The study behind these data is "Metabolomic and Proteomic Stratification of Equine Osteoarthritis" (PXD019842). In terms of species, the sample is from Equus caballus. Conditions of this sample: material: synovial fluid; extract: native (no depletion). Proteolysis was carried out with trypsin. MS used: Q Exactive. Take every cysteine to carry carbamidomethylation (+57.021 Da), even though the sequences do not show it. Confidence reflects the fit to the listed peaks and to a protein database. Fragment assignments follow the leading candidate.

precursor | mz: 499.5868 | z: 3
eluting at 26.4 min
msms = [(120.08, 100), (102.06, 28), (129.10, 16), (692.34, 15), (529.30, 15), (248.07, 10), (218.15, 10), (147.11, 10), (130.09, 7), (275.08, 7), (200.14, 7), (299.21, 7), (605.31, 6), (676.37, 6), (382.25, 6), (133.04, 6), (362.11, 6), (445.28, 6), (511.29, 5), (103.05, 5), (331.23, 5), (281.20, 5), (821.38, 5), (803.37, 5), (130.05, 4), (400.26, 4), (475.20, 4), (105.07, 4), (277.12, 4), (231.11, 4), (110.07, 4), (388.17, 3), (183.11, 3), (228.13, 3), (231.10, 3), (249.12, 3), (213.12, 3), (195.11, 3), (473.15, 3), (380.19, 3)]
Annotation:
147.11: y1 +K
218.15: y2 +A
331.23: y3 +L
445.28: y4 +N
605.31: y5 +C
692.34: y6 +S
821.38: y7 +E
200.14: b2 +KA
299.21: b3 +V
400.26: b4 +T
529.30: b5 +E
676.37: b6 +F
129.10: y1-H2O
130.09: y1-NH3
803.37: y7-H2O
183.11: b2-NH3
281.20: b3-H2O
382.25: b4-H2O
511.29: b5-H2O
228.13: internal-NL
231.10: internal-TE
248.07: internal-SC
249.12: internal-EF-CO
275.08: internal-CN
277.12: internal-EF
362.11: internal-SCN
388.17: internal-CNL
475.20: internal-SCNL
102.06: Imm-E
120.08: Imm-F
133.04: Imm-C(cam)
Candidate: KAVTEFESCNLAK
Probability correct: 0.99
Chemical formula: C64H105N17O22S
Theoretical neutral mass: 1495.7341 Da
Matched intensity: 91%
Cleavages seen: 11 of 12
Protein: Transferrin (O97966)
Neutral mass: 1495.739 Da
Residues the ladder does not order: K1-A2